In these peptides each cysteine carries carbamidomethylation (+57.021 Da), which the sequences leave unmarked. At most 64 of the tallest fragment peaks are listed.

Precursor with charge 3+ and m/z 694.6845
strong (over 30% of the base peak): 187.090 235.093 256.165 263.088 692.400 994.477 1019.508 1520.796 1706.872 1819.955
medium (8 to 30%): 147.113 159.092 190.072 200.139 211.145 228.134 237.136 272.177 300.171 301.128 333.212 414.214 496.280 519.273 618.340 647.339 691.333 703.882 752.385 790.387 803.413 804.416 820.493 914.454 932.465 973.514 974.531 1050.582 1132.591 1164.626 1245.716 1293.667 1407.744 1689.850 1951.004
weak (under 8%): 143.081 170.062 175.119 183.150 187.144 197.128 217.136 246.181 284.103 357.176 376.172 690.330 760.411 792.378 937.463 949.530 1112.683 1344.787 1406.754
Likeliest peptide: MMIWNLENTEKPVYSVK (99%)
Mods: none
Calculated monoisotopic mass: 2081.0326 Da
Precursor mass error: -0.4 ppm
Explained intensity: 61%
Bond coverage: 15 of 16
Observed mass: 2081.032 Da
Residues whose order the peaks leave open: P12-V13
Labelled peaks: 147.113 is y1+ | 159.092 is W immonium | 197.128 is int. PV | 200.139 is int. NL-CO | 228.134 is int. NL | 235.093 is a2+ | 246.181 is y2+ | 263.088 is b2+ | 272.177 is int. IW-CO | 300.171 is int. IW | 301.128 is int. WN | 333.212 is y3+ | 357.176 is int. NLE | 376.172 is b3+ | 414.214 is int. IWN | 496.280 is y4+ | 647.339 is y11++ | 692.400 is y6+ | 703.882 is y12++ | 752.385 is y13-NH3++ | 820.493 is y7+ | 949.530 is y8+ | 1050.582 is y9+ | 1164.626 is y10+ | 1293.667 is y11+ | 1406.754 is y12+ | 1520.796 is y13+ | 1689.850 is y14-NH3+ | 1706.872 is y14+ | 1819.955 is y15+ | 1951.004 is y16+

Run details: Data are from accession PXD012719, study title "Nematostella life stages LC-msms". Species of origin: Nematostella vectensis. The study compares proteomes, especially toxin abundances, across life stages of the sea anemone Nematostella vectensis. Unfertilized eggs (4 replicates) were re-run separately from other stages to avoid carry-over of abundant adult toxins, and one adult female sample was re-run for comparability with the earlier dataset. The protease here was trypsin. The instrument was Q Exactive. Multiply charged fragments may be listed at their singly charged m/z, since the data were charge-deconvoluted.